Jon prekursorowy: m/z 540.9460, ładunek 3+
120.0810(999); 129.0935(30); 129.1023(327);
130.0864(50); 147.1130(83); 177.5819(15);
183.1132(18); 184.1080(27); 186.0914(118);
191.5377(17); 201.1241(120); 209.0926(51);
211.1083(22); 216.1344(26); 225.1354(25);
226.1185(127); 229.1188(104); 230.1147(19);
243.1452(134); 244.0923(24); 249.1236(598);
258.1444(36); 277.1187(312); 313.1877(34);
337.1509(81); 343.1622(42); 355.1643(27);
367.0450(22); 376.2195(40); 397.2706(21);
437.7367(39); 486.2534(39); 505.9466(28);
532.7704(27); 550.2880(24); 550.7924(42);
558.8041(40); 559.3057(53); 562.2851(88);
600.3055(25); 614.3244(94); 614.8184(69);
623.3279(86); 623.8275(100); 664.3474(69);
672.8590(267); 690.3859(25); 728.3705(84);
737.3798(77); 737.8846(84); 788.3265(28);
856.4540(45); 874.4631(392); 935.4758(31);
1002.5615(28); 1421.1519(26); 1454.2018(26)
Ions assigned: 147.1130 (y(1) +K), 376.2195 (y(3) +TQ), 562.2851 (y(5) +GE), 690.3859 (y(6) +K), 874.4631 (y(8) +PS), 437.7367 (y(8)++), 1002.5615 (y(9) +K), 558.8041 (y(10)++ +N), 623.3279 (y(11)++ +E), 672.8590 (y(12)++ +V), 737.3798 (y(13)++ +E), 277.1187 (b(2) +FE), 129.1023 (y(1)-H2O), 130.0864 (y(1)-NH3), 258.1444 (y(2)-NH3), 856.4540 (y(8)-H2O), 550.2880 (y(10)-NH3++), 614.3244 (y(11)-H2O++), 614.8184 (y(11)-NH3++), 664.3474 (y(12)-NH3++), 728.3705 (y(13)-H2O++), 249.1236 (a(2)), 201.1241 (internal-EV-CO), 211.1083 (internal-EV-H2O), 216.1344 (internal-SK), 229.1188 (internal-EV), 230.1147 (internal-TQ), 243.1452 (internal-NK), 244.0923 (internal-EN), 313.1877 (internal-KPS), 343.1622 (internal-VEN), 120.0810 (imm. F), 559.3057 (y(10)++ 13C), 623.8275 (y(11)++ 13C), 737.8846 (y(13)++ 13C)
Peptide: FEVENKPSKGETQK
How sure: 99%
Also possible: none
PTMs: none
Molecular formula: C70H113N19O25
Calculated mass: 1619.8155 Da
Cleavages seen: 10 of 13
Species: Diaphorina citri
Residues the ladder does not order: P7-S8, G10-E11, T12-Q13

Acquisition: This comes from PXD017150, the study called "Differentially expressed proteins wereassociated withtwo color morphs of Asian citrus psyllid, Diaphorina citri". Source species: Diaphorina citri. Whole psyllids cryoground, TCA/acetone precipitation, urea/TEAB resuspension, DTT reduction, MMTS alkylation, trypsin digestion, MCX SPE cleanup; LC-MS/MS on a Q Exactive. Proteins were cut into peptides with trypsin. For these measurements the instrument was Q Exactive.